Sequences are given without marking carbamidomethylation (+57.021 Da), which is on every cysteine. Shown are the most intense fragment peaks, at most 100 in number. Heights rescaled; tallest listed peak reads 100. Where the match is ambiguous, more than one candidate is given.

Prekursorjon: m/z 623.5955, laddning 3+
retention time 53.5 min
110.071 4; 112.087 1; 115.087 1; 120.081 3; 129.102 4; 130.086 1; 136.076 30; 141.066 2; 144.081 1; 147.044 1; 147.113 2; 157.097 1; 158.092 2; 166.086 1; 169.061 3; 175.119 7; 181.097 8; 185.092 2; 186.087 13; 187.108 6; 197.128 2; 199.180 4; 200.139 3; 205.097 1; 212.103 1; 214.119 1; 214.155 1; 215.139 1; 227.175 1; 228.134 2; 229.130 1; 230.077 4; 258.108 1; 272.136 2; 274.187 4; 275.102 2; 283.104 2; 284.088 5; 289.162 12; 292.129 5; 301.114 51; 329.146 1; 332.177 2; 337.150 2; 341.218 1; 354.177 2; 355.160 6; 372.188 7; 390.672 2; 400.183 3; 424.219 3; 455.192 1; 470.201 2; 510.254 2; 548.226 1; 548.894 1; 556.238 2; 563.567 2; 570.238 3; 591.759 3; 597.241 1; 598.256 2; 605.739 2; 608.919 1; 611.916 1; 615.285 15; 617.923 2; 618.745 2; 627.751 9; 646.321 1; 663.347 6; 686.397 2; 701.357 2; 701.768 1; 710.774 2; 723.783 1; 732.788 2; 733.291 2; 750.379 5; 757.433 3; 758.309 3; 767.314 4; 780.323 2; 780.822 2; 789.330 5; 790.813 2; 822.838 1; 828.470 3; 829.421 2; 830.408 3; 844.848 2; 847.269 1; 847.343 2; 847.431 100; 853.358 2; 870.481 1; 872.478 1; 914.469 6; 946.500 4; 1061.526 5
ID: YQLSIHETEDPNDNR plus a calcium ion in place of two protons (+37.947 Da), site not determined
Conf.: 0.90
Protein: Sodium/potassium-transporting ATPase subunit alpha (ATP1A3, F1MR06) | Protein's organism: Bos taurus
Labelled peaks:
imm. H: 110.071
imm. R-NH3: 112.087
imm. Y: 136.076
y1-NH3: 158.092
y1: 175.119
y2-NH3: 272.136
b2-NH3: 275.102
y2: 289.162
b2: 292.129
b7 2+: 455.192
b9 2+: 570.238
y5-NH3: 598.256
y5: 615.285
p-NH3 3+: 617.923
b10-H2O 2+: 618.745
b10 2+: 627.751
y12-H2O 2+: 723.783
y12 2+: 732.788
y12 2+ isotope: 733.291
y13-H2O 2+: 780.323
y13-NH3 2+: 780.822
y13 2+: 789.330
b13 2+: 790.813
y14-NH3 2+: 844.848
y14 2+: 853.358

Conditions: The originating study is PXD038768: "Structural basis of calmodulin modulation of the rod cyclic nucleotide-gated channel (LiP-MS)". Sampled organism(s): Bos taurus. Conditions of this sample: material: rod outer segment membranes. Protein digestion was performed with trypsin. Instrument and fragmentation method: Orbitrap Exploris 480, HCD.